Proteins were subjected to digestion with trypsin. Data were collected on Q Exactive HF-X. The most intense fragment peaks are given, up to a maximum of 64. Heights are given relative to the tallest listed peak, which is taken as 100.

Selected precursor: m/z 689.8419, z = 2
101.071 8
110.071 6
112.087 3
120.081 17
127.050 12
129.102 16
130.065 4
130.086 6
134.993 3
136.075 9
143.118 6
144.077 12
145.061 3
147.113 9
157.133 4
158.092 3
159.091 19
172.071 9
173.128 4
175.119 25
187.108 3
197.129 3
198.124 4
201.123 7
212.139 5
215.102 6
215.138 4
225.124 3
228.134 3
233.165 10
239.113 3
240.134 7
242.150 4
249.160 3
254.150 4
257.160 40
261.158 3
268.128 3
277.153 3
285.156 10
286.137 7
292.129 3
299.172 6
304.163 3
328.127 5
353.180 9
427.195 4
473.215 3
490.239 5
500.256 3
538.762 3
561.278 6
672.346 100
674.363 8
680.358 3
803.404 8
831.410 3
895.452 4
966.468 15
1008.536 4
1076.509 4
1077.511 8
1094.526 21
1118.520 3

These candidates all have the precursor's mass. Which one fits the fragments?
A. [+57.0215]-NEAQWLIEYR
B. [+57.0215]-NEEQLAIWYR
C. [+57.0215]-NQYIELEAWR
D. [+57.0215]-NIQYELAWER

D
Ion types: b and y; matched: 2 for A, 2 for B, 5 for C and 10 for D.

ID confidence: fairly high, 85%
Ion assignments: 101.071 (Q immonium) | 112.087 (R-NH3 immonium) | 136.075 (Y immonium) | 144.077 (a1) | 158.092 (y1-NH3) | 159.091 (W immonium) | 172.071 (b1) | 175.119 (y1) | 257.160 (a2) | 268.128 (b2-NH3) | 285.156 (b2) | 304.163 (y2) | 473.215 (y3-NH3) | 490.239 (y3) | 538.762 (y8-H2O^2) | 561.278 (y4) | 674.363 (y5) | 803.404 (y6) | 966.468 (y7) | 1076.509 (y8-H2O) | 1094.526 (y8)